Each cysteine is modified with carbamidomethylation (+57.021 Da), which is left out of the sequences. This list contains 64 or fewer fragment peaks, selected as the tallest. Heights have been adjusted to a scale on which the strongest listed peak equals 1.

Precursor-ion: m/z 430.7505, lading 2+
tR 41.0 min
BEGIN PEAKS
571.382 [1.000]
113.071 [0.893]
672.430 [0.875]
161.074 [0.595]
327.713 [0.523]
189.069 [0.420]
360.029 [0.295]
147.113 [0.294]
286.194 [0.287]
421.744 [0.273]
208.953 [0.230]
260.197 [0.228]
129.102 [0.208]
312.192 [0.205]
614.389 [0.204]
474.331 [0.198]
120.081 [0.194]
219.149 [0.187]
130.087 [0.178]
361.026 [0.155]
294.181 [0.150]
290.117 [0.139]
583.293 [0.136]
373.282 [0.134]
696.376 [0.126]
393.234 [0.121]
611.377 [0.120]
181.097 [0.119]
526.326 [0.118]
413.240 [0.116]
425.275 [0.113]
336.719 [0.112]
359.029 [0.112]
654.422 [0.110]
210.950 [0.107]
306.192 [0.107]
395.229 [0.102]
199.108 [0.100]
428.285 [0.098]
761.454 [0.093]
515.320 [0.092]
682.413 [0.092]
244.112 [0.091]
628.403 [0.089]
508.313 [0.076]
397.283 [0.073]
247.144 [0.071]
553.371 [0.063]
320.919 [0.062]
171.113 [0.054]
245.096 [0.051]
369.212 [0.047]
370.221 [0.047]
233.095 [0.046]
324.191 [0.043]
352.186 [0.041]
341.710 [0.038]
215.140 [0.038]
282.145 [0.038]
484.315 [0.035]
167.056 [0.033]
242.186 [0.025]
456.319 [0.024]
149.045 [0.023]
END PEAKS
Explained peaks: {"147.11": "y1", "260.20": "y2", "373.28": "y3", "474.33": "y4", "571.38": "y5", "286.19": "y5²⁺", "672.43": "y6", "336.72": "y6²⁺", "189.07": "b2", "290.12": "b3", "129.10": "y1-H2O", "130.09": "y1-NH3", "242.19": "y2-H2O", "456.32": "y4-H2O", "553.37": "y5-H2O", "654.42": "y6-H2O", "327.71": "y6-H2O²⁺", "393.23": "y7-H2O²⁺", "583.29": "b6-H2O", "696.38": "b7-H2O", "161.07": "a2", "421.74": "p-H2O²⁺", "171.11": "int. TP-CO", "181.10": "int. TP-H2O", "199.11": "int. TP", "215.14": "int. TL", "233.10": "int. MT", "294.18": "int. PTL-H2O", "312.19": "int. PTL", "413.24": "int. TPTL", "425.28": "int. PTLL"}
Best match: GMTPTLLK
Certainty: 0.99
Close rivals: n/a
Modifications: none
Chemical formula: C38H69N9O11S
Theoretical neutral mass: 859.4837 Da
Protein's organism: Homo sapiens
Residues whose order the peaks leave open: G1-M2

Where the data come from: The sample originates from Homo sapiens. Enzyme used for proteolysis: trypsin. Method used for fragmentation: HCD.